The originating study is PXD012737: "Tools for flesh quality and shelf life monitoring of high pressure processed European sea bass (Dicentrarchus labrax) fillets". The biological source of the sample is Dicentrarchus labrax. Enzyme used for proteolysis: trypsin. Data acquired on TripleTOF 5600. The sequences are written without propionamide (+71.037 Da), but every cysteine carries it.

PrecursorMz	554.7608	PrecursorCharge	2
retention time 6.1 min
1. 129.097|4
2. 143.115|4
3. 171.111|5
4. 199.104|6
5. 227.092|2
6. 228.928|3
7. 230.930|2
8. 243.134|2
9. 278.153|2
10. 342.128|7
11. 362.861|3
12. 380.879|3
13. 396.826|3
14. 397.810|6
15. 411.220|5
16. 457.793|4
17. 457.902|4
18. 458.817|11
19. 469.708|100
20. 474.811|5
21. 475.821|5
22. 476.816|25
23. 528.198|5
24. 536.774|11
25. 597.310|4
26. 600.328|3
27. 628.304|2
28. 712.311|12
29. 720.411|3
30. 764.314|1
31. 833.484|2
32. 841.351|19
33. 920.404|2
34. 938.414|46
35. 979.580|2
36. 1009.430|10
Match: VAPEDADTYK (99%)
Formula: C48H73N11O19
Calculated mass: 1107.5084 Da
Precursor error: -1.2 ppm
Bonds covered: 5 of 9
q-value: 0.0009
Stretches of unproven order: D5-D7, T8-K10
Fragment annotation:
1. 129.097|4 = ?
2. 143.115|4 = a2
3. 171.111|5 = b2
4. 199.104|6 = ?
5. 227.092|2 = ?
6. 228.928|3 = ?
7. 230.930|2 = ?
8. 243.134|2 = ?
9. 278.153|2 = ?
10. 342.128|7 = int PED
11. 362.861|3 = ?
12. 380.879|3 = ?
13. 396.826|3 = ?
14. 397.810|6 = ?
15. 411.220|5 = y3
16. 457.793|4 = ?
17. 457.902|4 = ?
18. 458.817|11 = ?
19. 469.708|100 = y8(2+)
20. 474.811|5 = ?
21. 475.821|5 = ?
22. 476.816|25 = ?
23. 528.198|5 = ?
24. 536.774|11 = ?
25. 597.310|4 = ?
26. 600.328|3 = ?
27. 628.304|2 = ?
28. 712.311|12 = y6
29. 720.411|3 = ?
30. 764.314|1 = ?
31. 833.484|2 = ?
32. 841.351|19 = y7
33. 920.404|2 = y8-H2O
34. 938.414|46 = y8
35. 979.580|2 = ?
36. 1009.430|10 = y9